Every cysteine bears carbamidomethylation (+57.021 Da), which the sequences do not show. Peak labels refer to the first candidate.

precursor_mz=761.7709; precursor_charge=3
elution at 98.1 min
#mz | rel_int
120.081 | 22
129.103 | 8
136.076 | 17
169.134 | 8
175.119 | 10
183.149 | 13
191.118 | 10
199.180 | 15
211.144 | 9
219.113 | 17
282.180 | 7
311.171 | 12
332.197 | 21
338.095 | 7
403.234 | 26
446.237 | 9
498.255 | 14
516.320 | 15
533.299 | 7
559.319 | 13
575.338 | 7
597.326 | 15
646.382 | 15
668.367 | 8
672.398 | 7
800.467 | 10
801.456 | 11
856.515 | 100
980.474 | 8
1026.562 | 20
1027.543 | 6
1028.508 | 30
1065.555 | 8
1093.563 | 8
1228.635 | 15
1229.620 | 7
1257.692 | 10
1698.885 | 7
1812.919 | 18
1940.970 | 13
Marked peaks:
575.338  y5
646.382  y6 +A
856.515  y8 +PI
1257.692  y12
219.113  b2 +AF
332.197  b3 +I
403.234  b4 +A
516.320  b5 +I
129.103  y1-H2O
191.118  a2
183.149  internal PI-CO
211.144  internal PI
282.180  internal PIA
311.171  internal NPV
498.255  internal PIASE
597.326  internal PIASEV
120.081  immonium F
Best match: AFIAIISNPVNSTVPIASEVLK
Est. probability: 90%
Lower-ranked matches: nothing close
Intensity explained: 55% | Backbone bonds with an ion: 8 of 21 | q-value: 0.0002 | Protein match: Malate dehydrogenase (408950, A0A7M7R6T1) | Residues: 138-159 | Species: Apis mellifera | Measured neutral mass: 2282.291 Da

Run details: Sample organism: Apis mellifera. Enzyme used for proteolysis: trypsin. Spectrometer: Q Exactive.